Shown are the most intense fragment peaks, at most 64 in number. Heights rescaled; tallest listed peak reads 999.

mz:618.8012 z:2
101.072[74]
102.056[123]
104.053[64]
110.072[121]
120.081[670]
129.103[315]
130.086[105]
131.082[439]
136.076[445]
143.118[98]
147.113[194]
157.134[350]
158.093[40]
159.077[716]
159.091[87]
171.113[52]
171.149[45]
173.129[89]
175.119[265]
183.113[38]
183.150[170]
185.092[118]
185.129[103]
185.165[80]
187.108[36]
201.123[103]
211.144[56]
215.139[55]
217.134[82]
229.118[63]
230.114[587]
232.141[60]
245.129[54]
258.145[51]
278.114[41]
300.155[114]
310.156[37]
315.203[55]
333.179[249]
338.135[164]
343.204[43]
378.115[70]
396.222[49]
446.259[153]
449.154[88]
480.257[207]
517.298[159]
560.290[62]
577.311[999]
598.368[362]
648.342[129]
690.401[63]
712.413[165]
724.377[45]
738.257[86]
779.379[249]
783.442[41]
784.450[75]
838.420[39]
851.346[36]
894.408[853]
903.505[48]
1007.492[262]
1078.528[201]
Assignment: SAAIDMMALGEK
Assignment confidence: very strong
PTMs: none | Molecular formula: C51H89N13O18S2 | Mass error: -0.9 ppm | Share of listed intensity explained: 53% | Cleavages seen: 9 of 11 | Source protein: Uncharacterized protein (Tb10.6k15.3930, Q38AS3) | Protein's organism: Trypanosoma brucei | Precursor neutral mass: 1235.588 Da | Residues the ladder does not order: S1-A2, G10-E11
Assigned peaks:
101.072[74] (?)
102.056[123] (E immonium)
104.053[64] (M immonium)
110.072[121] (?)
120.081[670] (?)
129.103[315] (y1-H2O)
130.086[105] (y1-NH3)
131.082[439] (a2)
136.076[445] (?)
143.118[98] (int LG-CO)
147.113[194] (y1)
157.134[350] (int AI-CO)
158.093[40] (?)
159.077[716] (b2)
159.091[87] (?)
171.113[52] (int LG)
171.149[45] (?)
173.129[89] (?)
175.119[265] (?)
183.113[38] (?)
183.150[170] (?)
185.092[118] (?)
185.129[103] (int AI)
185.165[80] (?)
187.108[36] (?)
201.123[103] (int ID-CO)
211.144[56] (?)
215.139[55] (?)
217.134[82] (?)
229.118[63] (int ID)
230.114[587] (b3)
232.141[60] (?)
245.129[54] (?)
258.145[51] (y2-H2O)
278.114[41] (?)
300.155[114] (int AID)
310.156[37] (?)
315.203[55] (?)
333.179[249] (y3)
338.135[164] (?)
343.204[43] (?)
378.115[70] (int DMM)
396.222[49] (?)
446.259[153] (y4)
449.154[88] (int DMMA)
480.257[207] (?)
517.298[159] (y5)
560.290[62] (?)
577.311[999] (?)
598.368[362] (?)
648.342[129] (y6)
690.401[63] (?)
712.413[165] (?)
724.377[45] (?)
738.257[86] (?)
779.379[249] (y7)
783.442[41] (?)
784.450[75] (?)
838.420[39] (?)
851.346[36] (?)
894.408[853] (y8)
903.505[48] (?)
1007.492[262] (y9)
1078.528[201] (y10)

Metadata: The sample originates from Trypanosoma brucei. Sample details: material: cells; time: bloodstream form. Protease: trypsin. Data were collected on Q Exactive. These are deconvoluted peaks, so an ion of higher charge, the precursor included, can appear at its 1+ m/z.